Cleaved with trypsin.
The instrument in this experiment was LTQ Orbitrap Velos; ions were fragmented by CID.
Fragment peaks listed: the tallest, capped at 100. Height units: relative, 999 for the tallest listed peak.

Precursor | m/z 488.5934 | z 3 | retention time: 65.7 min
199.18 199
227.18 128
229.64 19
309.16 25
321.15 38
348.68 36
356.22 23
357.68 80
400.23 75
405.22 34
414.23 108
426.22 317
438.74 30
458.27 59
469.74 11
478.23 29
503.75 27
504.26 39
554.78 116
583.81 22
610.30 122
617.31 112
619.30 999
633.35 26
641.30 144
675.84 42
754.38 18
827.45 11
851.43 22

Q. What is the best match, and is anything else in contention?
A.
1) LIETMDRFPSVR [99%]

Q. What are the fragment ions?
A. 199.18 a2, 227.18 b2, 229.64 y4 2+, 356.22 b3, 438.74 y7 2+, 458.27 y4, 503.75 b8 2+, 504.26 y8 2+, 554.78 y9 2+, 610.30 y10-H2O 2+, 619.30 y10 2+, 675.84 y11 2+

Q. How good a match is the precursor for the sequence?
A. The calculated value is m/z 488.5940, and the resulting error is -1.3 ppm.

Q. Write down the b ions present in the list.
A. b2, b3 and b8.